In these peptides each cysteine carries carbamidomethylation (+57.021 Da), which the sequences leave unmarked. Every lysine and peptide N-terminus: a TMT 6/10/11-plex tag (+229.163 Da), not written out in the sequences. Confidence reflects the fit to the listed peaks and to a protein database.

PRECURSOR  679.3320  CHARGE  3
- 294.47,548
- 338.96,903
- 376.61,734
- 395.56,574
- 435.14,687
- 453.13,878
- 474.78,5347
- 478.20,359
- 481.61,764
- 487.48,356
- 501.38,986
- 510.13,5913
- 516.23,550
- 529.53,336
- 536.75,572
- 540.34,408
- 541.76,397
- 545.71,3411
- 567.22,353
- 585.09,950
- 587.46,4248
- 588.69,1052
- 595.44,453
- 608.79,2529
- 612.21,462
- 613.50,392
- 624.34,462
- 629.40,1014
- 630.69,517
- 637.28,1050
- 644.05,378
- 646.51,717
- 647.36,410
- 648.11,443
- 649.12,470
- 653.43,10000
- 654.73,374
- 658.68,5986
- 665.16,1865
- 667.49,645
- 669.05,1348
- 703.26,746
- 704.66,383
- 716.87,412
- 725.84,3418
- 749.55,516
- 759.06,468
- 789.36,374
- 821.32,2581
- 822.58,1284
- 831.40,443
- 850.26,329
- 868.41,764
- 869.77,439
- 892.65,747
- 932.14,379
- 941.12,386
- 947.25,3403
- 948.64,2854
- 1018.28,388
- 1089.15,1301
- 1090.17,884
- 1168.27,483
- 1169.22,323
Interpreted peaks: 338.96: b4²⁺, 510.13: y8²⁺ or b8²⁺, 540.34: y4, 545.71: b9²⁺, 585.09: b10-H2O²⁺, 624.34: y11²⁺, 658.68: b11-H2O²⁺, 667.49: b11²⁺, 703.26: y5, 789.36: b5, 947.25: y7
Best match: GQNM[Oxidation]LDGGAPFYTTYR
Conf.: 98%
Modifications: oxidation on M4 | Explained intensity: 28% | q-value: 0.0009 | From protein: Alpha-methylacyl-CoA racemase (AMACR, Q9UHK6) | Position in protein: 209-224 | Precursor neutral mass: 2034.974 Da | Order not fixed by the main ion series: G1-M4, D6-A9, P10-F11, T13-R16

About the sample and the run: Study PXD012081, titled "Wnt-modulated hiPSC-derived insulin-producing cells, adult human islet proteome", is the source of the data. The sample under study is from Homo sapiens. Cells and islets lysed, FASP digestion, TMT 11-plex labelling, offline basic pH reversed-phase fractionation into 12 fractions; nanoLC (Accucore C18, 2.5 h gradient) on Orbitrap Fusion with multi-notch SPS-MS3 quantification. The sample: run type: fraction series; material: hiPSC-derived pancreatic endocrine cells and adult pancreatic islets (mixed in TMT pool); extract: basic pH reversed-phase peptide fraction. Proteins were digested with trypsin. Note that the data were acquired on Orbitrap Fusion with CID fragmentation. Low-resolution MS/MS; allow 0.5 m/z on fragment masses.